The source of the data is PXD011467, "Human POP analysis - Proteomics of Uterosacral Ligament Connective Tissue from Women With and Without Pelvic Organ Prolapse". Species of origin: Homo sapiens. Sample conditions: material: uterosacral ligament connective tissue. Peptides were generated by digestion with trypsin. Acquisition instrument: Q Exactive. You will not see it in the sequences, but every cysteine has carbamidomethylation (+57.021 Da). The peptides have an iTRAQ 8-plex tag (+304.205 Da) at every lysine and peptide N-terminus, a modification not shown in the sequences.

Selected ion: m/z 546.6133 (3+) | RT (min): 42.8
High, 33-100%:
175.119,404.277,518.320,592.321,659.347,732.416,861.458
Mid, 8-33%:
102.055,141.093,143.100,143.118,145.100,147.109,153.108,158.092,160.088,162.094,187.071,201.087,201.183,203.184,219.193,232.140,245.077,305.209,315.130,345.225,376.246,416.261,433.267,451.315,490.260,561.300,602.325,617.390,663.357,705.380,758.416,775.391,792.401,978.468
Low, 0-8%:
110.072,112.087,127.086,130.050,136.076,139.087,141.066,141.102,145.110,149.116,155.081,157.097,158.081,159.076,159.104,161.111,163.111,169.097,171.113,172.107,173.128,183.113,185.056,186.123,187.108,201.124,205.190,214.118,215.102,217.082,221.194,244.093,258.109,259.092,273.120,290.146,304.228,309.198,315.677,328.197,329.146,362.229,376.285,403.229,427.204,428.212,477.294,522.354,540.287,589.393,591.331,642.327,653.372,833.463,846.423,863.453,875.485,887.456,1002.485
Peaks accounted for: 102.055 imm(E), 112.087 imm(R-NH3), 158.092 y1-NH3+, 175.119 y1+, 273.120 y2-NH3+, 290.146 y2+, 305.209 tag ion, 376.246 b1+, 403.229 y3+, 477.294 b2+, 490.260 y4+, 561.300 y5+, 592.321 b3+, 663.357 b4+, 775.391 y7+, 792.401 b5+, 846.423 y8+, 863.453 b6+, 978.468 b7+
Top hit: ATDAEADVASLN[+0.9840]R
Probability correct: 0.99
PTMs: deamidation on N12
Intensity explained: 24%
Cleavages seen: 12 of 12
Order taken from the database: none